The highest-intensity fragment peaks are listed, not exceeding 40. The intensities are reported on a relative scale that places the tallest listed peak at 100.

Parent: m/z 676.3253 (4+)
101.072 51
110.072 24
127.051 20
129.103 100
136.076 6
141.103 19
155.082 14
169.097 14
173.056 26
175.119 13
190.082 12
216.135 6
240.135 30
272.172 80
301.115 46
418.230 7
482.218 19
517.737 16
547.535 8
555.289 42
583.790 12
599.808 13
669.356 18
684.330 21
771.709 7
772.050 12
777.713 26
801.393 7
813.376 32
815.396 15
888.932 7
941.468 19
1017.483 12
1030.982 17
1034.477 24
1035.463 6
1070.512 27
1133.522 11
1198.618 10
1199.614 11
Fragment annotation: y1 +R = 175.119, y2 +P = 272.172, y5 +GPE = 555.289, y6 +E = 684.330, y7 +E = 813.376, y8 +K = 941.468, y9 +E = 1070.512, y10 +K = 1198.618, y10++ = 599.808, y21+++ = 777.713, y22+++ +A = 801.393, b2 +GD = 173.056, b3 +Q = 301.115, internal AP-CO = 141.103, internal PG = 155.082, internal AP = 169.097, Imm-Q = 101.072, Imm-H = 110.072, y10 M+1 = 1199.614
Match: GDQAPGHDREAEAAVKEKEEGPEPR (90%)
Molecular formula: C111H176N36O43
Precursor error: +1.1 ppm
Intensity explained: 58%
Protein match: Synaptotagmin-like protein 1 (SYTL1, Q8IYJ3)
Location: 114-138
Protein's organism: Homo sapiens
Precursor neutral mass: 2701.272 Da
Order taken from the database: G1-D2, P5-V15, G21-E23

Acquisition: The sample analysed here came from Homo sapiens. Conditions of this sample: material: peripheral blood mononuclear cells; treatment: untreated control; extract: cytoplasmic proteins; method: LC-MS/MS, Q Exactive. Digestion of the proteins employed trypsin. How were the ions fragmented? By HCD.